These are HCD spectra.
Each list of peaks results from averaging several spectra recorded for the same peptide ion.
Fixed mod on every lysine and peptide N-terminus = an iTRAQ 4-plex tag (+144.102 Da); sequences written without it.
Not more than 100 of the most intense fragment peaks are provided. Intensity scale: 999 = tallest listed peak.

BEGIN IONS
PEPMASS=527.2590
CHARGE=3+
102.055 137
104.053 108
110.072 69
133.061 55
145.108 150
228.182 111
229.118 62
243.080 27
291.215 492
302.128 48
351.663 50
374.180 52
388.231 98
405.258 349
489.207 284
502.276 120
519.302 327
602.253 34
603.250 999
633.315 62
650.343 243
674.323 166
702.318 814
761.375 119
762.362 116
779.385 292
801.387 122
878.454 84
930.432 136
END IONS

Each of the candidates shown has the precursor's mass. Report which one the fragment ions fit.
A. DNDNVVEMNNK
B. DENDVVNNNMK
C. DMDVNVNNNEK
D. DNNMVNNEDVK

Which one? A, DNDNVVEMNNK. Series b and y, matched ions: 12 for A, 3 for B, 2 for C and 2 for D.

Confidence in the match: secure, 99%
Peak assignments: 102.055: Imm-E | 104.053: Imm-M | 145.108: intact tag | 229.118: VE internal | 291.215: y1+ | 374.180: b2+ | 388.231: y2-NH3+ | 405.258: y2+ | 489.207: b3+ | 502.276: y3-NH3+ | 519.302: y3+ | 603.250: b4+ | 633.315: y4-NH3+ | 650.343: y4+ | 674.323: a5+ | 702.318: b5+ | 761.375: y5-H2O+ | 762.362: y5-NH3+ | 779.385: y5+ | 801.387: b6+ | 878.454: y6+ | 930.432: b7+